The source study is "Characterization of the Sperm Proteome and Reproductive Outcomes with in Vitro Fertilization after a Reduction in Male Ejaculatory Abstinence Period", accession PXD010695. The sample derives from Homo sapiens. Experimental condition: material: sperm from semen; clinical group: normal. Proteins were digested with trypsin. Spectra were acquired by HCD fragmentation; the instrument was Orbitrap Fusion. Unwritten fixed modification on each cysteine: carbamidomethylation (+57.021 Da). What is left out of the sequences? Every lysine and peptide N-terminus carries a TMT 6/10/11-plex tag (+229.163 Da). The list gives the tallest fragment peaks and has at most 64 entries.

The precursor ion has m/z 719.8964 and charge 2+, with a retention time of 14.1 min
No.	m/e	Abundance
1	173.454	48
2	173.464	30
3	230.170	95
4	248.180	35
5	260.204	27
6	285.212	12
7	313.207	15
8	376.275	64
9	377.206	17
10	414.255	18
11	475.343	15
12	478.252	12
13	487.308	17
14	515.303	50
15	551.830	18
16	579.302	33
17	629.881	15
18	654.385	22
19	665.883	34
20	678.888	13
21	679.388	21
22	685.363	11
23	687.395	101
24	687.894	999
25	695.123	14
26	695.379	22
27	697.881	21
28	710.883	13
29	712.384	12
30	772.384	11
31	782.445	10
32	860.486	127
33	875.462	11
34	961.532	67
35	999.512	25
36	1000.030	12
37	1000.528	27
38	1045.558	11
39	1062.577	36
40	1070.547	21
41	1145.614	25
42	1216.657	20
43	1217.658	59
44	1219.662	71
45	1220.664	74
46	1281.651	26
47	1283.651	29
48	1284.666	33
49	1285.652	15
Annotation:
* 376.275 = y1
* 475.343 = y2
* 860.486 = y5
* 961.532 = y6
* 1062.577 = y7
* 377.206 = b1
* 478.252 = b2
* 579.302 = b3
* 1045.558 = y7-NH3
* 414.255 = b2-CH4SO
* 515.303 = b3-CH4SO
* 772.384 = b5-CH4SO
* 999.512 = b7-CH4SO
* 687.894 = prec-CH4SO++
* 710.883 = prec-H2O++
* 230.170 = intact tag
Possible sequences:
1. M(ox)TTPCQVK (confidence 99%)
Formula: C55[13C]8H109N13[15N]2O18S2 | Precursor error: +4.0 ppm | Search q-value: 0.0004 | Measured neutral mass: 1437.778 Da | Order taken from the database: P4-Q6